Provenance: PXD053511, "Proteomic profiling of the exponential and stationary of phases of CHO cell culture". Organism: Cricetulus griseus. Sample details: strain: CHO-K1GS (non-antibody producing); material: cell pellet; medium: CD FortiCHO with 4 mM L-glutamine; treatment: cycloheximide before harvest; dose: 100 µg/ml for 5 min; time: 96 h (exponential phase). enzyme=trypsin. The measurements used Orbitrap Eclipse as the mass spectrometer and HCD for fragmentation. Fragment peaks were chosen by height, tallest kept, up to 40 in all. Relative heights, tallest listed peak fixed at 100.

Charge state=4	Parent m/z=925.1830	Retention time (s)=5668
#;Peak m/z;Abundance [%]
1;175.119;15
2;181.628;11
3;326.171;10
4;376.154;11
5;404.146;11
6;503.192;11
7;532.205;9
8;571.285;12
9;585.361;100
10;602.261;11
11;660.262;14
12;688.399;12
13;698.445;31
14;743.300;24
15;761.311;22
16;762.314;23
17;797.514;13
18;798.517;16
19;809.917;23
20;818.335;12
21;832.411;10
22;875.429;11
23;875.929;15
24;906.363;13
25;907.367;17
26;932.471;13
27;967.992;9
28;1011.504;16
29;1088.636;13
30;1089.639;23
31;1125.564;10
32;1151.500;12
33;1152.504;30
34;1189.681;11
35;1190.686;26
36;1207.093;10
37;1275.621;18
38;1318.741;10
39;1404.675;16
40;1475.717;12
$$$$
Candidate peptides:
1) VDC[Carbamidomethyl]QVTDPAGNEYDLSALSMAGKPWTAVDTSVDGK, uncertain, 60%
2) something unlisted, uncertain, 40%
Precursor neutral mass: 3696.703 Da
Annotation: 503.192 b4, 602.261 b5, 818.335 b7, 875.429 y17^2+, 875.929 y17^2+ isotope, 1275.621 y12
Another precursor seems to contribute: M[Oxidation]DLAGDSDGWVSLAELR (2+, m/z 925.94): 175.119 y1, 376.154 b3, 688.399 y6, 1404.675 y13, 1475.717 y14